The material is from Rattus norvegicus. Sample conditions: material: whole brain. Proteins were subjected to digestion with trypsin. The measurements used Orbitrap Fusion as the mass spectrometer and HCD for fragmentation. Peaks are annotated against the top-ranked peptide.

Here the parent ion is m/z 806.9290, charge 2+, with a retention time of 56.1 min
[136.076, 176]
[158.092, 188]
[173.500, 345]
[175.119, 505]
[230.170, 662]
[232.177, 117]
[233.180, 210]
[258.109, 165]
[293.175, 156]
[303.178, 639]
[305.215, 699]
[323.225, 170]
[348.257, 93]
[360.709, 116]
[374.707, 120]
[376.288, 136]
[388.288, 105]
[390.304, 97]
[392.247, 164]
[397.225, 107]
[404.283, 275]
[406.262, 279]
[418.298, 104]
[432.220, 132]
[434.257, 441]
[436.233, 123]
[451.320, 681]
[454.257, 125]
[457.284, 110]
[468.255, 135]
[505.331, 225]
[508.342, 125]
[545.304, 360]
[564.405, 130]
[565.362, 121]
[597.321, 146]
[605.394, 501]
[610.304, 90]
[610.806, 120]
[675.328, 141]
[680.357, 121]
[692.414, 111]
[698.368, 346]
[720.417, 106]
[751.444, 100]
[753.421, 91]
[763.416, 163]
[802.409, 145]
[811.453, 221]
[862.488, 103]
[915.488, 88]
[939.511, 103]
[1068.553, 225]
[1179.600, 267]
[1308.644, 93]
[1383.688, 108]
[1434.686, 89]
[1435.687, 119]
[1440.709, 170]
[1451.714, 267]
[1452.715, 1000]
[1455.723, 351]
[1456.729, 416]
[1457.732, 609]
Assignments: 136.076 -> imm Y; 158.092 -> y1-NH3; 175.119 -> y1; 258.109 -> internal EAG; 303.178 -> y3; 305.215 -> whole tag; 406.262 -> a1; 432.220 -> y4; 434.257 -> b1; 545.304 -> y5; 597.321 -> b2; 680.357 -> b3-H2O; 698.368 -> b3; 802.409 -> y7; 811.453 -> b4; 915.488 -> y8; 939.511 -> b5; 1068.553 -> b6; 1179.600 -> y10
Proposed sequence: (+304.21)-EYTIQEIEAGR
ID confidence: very high
Other candidates: -
Mods: a TMTpro tag on the N-terminus; Molecular formula: C64[13C]7H114N16[15N]2O24; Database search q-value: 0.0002; Species: Rattus norvegicus; Neutral mass: 1611.843 Da; Order not shown by the fragments: A9-G10